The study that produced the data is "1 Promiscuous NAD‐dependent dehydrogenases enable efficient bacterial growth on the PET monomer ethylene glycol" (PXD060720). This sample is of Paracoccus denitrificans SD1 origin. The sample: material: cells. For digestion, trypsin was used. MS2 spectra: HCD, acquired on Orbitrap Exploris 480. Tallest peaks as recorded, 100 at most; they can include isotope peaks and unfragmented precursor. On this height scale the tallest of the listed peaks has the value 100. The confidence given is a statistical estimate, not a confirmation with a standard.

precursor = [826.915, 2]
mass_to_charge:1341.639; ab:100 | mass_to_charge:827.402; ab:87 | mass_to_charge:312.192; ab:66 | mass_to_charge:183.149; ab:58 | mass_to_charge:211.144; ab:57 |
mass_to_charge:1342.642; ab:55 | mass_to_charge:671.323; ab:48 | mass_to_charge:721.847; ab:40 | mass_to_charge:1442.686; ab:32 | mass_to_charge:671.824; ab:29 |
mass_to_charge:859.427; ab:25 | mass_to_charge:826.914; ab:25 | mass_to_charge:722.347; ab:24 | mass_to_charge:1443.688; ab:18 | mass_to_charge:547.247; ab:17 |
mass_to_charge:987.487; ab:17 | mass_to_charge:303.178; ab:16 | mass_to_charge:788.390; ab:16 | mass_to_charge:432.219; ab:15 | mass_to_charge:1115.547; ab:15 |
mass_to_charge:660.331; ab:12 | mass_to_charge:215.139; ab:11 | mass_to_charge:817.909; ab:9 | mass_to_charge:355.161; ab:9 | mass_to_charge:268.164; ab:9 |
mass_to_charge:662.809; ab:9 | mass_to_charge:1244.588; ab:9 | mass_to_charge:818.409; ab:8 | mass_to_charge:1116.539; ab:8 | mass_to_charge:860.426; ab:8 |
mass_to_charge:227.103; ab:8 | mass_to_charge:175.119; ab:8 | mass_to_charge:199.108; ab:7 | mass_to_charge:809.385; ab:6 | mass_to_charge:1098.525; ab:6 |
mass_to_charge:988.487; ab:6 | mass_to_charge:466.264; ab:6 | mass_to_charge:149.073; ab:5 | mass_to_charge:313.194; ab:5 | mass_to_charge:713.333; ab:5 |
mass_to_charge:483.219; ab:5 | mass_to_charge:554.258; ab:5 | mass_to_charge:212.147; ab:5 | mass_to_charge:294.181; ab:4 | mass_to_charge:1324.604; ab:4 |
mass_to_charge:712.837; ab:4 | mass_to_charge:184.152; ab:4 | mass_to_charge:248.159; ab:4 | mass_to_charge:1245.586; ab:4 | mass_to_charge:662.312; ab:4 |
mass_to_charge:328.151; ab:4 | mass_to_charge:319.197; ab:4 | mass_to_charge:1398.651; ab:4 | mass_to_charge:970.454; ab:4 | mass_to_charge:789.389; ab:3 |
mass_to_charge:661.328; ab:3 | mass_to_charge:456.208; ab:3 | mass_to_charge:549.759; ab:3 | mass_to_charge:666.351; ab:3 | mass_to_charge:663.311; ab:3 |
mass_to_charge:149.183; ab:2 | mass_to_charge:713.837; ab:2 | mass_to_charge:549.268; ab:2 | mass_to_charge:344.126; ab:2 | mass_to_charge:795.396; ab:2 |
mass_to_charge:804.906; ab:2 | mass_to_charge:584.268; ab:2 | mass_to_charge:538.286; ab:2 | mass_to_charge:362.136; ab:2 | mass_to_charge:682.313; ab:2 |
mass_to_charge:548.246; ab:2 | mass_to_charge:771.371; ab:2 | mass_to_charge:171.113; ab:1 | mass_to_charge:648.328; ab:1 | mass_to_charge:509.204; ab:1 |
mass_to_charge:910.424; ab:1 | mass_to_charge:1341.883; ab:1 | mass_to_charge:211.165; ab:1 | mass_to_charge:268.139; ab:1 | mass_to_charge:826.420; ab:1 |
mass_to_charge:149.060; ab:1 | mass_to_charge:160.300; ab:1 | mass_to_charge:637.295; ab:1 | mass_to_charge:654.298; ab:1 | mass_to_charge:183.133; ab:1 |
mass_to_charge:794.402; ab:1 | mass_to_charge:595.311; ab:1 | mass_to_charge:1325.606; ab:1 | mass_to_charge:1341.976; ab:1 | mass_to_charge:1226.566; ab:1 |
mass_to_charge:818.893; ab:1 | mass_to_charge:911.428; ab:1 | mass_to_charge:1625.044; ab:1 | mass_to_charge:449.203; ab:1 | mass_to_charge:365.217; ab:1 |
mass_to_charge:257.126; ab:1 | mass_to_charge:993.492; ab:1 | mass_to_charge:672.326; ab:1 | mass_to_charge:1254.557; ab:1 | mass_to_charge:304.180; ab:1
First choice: PITPEQQAQIDEQR
Probability correct: 99%
Other candidates: n/a
Formula: C69H113N21O26 | Calculated monoisotopic mass: 1651.8166 Da | Explained intensity: 83% | Cleavages seen: 12 of 13 | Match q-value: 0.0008 | Protein match: Flavin-dependent thymidylate synthase (thyX, A1B0K1) | Protein positions: 11-24 | Species: Paracoccus denitrificans | Precursor neutral mass: 1651.815 Da | Specificity: one end was not made by the enzyme
Peaks accounted for: internal-TP-CO (171.113), y1 (175.119), a2 (183.149), a2 isotope (184.152), internal-TP (199.108), b2 (211.144), b2 isotope (212.147), internal-IT (215.139), internal-PE (227.103), internal-QQ (257.126), b3-H2O (294.181), y2 (303.178), y2 isotope (304.180), b3 (312.192), b3 isotope (313.194), internal-TPE (328.151), internal-PEQ (355.161), y3 (432.219), internal-TPEQ (456.208), internal-PEQQ (483.219), b5 (538.286), y4 (547.247), y4 isotope (548.246), y9-H2O++ (549.268), y9-NH3++ (549.759), internal-PEQQA (554.258), y5 (660.331), y11-H2O++ (662.312), y11-NH3++ (662.809), y11-NH3++ isotope (663.311), b6 (666.351), y11++ (671.323), y11++ isotope (671.824), y11++ 2nd isotope (672.326), internal-PEQQAQ (682.313), y12-H2O++ (712.837), y12-NH3++ (713.333), y12-NH3++ isotope (713.837), y12++ (721.847), y12++ isotope (722.347), y6 (788.390), y6 isotope (789.389), b7 (794.402), parent-H2O++ (817.909), parent-H2O++ isotope (818.409), parent++ (826.914), y7 (859.427), y7 isotope (860.426), y8-NH3 (970.454), y8 (987.487), y8 isotope (988.487), b9 (993.492), y9-NH3 (1098.525), y9 (1115.547), y10-H2O (1226.566), y10 (1244.588), y10 isotope (1245.586), y11-NH3 (1324.604), y11-NH3 isotope (1325.606), y11 (1341.639), y11 isotope (1342.642), y12 (1442.686), y12 isotope (1443.688)